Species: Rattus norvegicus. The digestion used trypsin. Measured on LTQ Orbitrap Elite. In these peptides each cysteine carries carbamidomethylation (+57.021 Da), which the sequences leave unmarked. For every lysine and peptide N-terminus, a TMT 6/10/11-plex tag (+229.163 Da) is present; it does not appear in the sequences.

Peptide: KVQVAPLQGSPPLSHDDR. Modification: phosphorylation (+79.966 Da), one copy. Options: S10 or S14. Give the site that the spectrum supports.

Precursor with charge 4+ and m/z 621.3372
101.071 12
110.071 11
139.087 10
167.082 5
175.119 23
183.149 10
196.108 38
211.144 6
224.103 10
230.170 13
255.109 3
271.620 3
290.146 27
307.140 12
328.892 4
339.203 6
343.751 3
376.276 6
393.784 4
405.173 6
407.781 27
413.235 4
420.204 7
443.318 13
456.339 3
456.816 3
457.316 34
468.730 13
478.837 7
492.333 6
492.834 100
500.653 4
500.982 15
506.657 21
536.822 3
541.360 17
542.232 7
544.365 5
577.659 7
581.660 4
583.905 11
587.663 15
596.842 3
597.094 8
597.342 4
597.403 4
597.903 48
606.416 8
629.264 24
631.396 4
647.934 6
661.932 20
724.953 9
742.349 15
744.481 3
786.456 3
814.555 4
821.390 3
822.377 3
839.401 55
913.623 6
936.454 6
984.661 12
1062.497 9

Localized to S10: KVQVAPLQGS[+79.9663]PPLSHDDR. The ions y(5) at 629.264, y(6) at 742.349 and y(7) at 839.401 fit S10 and not S14.

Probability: 99%
Fragment annotation:
| m/z | ion |
|---|---|
| 101.071 | immonium Q |
| 110.071 | immonium H |
| 175.119 | y(1) |
| 183.149 | int(PL-CO) |
| 211.144 | int(PL) |
| 230.170 | intact tag |
| 271.620 | y(4)^2+ |
| 290.146 | y(2) |
| 339.203 | int(PLQ) |
| 343.751 | b(2)^2+ |
| 405.173 | y(3) |
| 407.781 | b(3)^2+ |
| 420.204 | y(7)^2+ |
| 457.316 | b(4)^2+ |
| 468.730 | y(8)^2+ |
| 492.834 | b(5)^2+ |
| 541.360 | b(6)^2+ |
| 542.232 | y(4) |
| 596.842 | p-H3PO4^4+ |
| 597.094 | p-H3PO4^4+ 13C |
| 597.342 | p-H3PO4^4+ 13C2 |
| 597.903 | b(7)^2+ |
| 629.264 | y(5) |
| 661.932 | b(8)^2+ |
| 724.953 | b(10)-H3PO4^2+ |
| 742.349 | y(6) |
| 814.555 | b(3) |
| 821.390 | y(7)-H2O |
| 822.377 | y(7)-NH3 |
| 839.401 | y(7) |
| 913.623 | b(4) |
| 936.454 | y(8) |
| 984.661 | b(5) |
| 1062.497 | y(10)-H3PO4 |